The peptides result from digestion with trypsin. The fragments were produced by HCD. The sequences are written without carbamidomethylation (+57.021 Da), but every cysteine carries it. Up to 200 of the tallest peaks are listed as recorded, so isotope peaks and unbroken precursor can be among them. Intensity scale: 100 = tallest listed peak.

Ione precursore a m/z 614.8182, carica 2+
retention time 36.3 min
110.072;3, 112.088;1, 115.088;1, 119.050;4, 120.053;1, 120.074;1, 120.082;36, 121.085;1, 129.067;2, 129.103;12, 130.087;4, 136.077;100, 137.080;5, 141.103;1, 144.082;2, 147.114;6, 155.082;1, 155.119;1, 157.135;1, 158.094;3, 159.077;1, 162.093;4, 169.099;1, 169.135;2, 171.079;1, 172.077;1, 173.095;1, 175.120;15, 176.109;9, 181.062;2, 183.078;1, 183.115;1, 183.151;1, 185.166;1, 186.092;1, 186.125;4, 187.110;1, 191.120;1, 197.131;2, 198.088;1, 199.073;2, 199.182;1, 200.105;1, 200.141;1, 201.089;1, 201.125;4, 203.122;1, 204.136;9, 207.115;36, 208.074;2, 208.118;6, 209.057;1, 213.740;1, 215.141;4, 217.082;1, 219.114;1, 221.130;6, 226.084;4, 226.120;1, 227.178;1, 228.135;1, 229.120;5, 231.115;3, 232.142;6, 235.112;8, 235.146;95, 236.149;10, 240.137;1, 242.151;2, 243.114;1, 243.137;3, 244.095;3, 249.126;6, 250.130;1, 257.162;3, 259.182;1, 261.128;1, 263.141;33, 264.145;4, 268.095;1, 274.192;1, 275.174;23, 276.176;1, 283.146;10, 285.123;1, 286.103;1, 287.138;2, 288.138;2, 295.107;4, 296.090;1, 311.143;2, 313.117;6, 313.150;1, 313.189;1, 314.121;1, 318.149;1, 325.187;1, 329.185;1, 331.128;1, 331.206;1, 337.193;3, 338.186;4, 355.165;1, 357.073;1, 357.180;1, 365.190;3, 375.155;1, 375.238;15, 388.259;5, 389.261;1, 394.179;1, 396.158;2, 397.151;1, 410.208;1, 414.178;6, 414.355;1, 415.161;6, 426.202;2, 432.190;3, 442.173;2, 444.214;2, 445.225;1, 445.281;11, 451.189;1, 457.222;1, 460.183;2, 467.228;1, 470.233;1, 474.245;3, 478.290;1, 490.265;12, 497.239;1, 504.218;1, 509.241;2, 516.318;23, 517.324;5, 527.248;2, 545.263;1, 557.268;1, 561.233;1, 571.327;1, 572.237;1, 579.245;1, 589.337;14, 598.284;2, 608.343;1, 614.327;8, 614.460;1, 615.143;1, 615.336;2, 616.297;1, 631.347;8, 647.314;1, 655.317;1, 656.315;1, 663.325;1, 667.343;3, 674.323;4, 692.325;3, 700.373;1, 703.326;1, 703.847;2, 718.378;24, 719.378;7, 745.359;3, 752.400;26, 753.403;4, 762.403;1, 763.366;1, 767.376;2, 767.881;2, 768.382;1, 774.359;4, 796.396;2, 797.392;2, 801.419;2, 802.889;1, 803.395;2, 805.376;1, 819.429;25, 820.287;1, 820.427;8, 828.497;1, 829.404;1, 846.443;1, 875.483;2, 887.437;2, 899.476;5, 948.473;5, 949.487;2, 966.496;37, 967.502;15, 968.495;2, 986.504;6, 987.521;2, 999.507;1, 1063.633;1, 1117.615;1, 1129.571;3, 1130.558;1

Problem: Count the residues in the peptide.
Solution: The peptide is 12 residues long.

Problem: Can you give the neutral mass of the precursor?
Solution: Computed: 1227.622 Da. Method: (m/z − 1.00728) × 2.

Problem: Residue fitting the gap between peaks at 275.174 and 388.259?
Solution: Taking the difference yields 113.085, in agreement with leucine or isoleucine (L/I), residue mass 113.084.

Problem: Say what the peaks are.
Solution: 147.114 [y1 +K], 204.136 [y2 +G], 275.174 [y3 +A], 388.259 [y4 +I], 445.281 [y5 +G], 516.318 [y6 +A], 631.347 [y7 +D], 718.378 [y8 +S], 819.429 [y9 +T], 966.496 [y10 +F], 1129.571 [y11 +Y], 263.141 [b2 +VY], 410.208 [b3 +F], 129.103 [y1-H2O], 130.087 [y1-NH3], 186.125 [y2-H2O], 187.110 [y2-NH3], 257.162 [y3-H2O], 700.373 [y8-H2O], 801.419 [y9-H2O], 235.146 [a2], 129.067 [internal-AG], 221.130 [internal-FT-CO], 231.115 [internal-FT-H2O], 242.151 [internal-AGI], 244.095 [internal-DAG], 249.126 [internal-FT], 283.146 [internal-YF-CO], 311.143 [internal-YF], 313.189 [internal-AGIA], 331.128 [internal-SDAG], 357.180 [internal-DAGI], 375.155 [internal-TSDA], 451.189 [internal-FTSD], 120.082 [immonium F], 136.077 [immonium Y], 121.085 [immonium F 13C], 137.080 [immonium Y 13C], 236.149 [a2 13C], 250.130 [internal-FT 13C], 264.145 [b2 13C], 276.176 [y3 13C], 389.261 [y4 13C], 517.324 [y6 13C], 719.378 [y8 13C], 820.427 [y9 13C], 967.502 [y10 13C]

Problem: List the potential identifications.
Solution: VYFTSDAGIAGK (99%)

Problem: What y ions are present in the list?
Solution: y1, y2, y3, y4, y5, y6, y7, y8, y9, y10 and y11.